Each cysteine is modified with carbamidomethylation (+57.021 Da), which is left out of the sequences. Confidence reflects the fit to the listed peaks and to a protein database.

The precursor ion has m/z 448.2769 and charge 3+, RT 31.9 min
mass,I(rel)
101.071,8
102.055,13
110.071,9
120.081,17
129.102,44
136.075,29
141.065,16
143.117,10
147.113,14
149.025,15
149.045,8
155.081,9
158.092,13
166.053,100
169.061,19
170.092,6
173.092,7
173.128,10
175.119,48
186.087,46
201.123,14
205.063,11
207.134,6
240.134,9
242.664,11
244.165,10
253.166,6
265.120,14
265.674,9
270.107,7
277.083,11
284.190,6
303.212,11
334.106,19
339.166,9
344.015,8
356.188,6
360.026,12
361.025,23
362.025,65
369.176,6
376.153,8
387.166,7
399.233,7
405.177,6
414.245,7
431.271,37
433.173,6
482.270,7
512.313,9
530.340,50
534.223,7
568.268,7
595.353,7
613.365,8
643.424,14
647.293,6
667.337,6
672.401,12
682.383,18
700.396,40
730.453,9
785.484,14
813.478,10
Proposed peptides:
#1 IRELTSLVQKR, probability 0.99
Mods: none; Chemical formula: C58H107N19O17; Calculated monoisotopic mass: 1341.8092 Da; Error: -0.3 ppm; Matched intensity: 34%; Residues whose order the peaks leave open: I1-E3
Peak annotations:
y1	175.119
y2	303.212
y3	431.271
y4	530.340
y4 2+	265.674
y5	643.424
y6	730.453
b3	399.233
b4	512.313
b5	613.365
b6	700.396
b7	813.478
y1-NH3	158.092
y3-NH3	414.245
b2-NH3	253.166
b5-H2O	595.353
b6-H2O	682.383
a6	672.401
a7	785.484
Imm-Q	101.071
Imm-E	102.055

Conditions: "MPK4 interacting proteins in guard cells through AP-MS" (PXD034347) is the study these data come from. Sample source (organism): Arabidopsis thaliana. The sample: treatment: bait: anti-FLAG immunoprecipitation; extract: anti-FLAG immunoprecipitate. Digestion protease: trypsin. MS instrument: Q Exactive | fragmentation: HCD.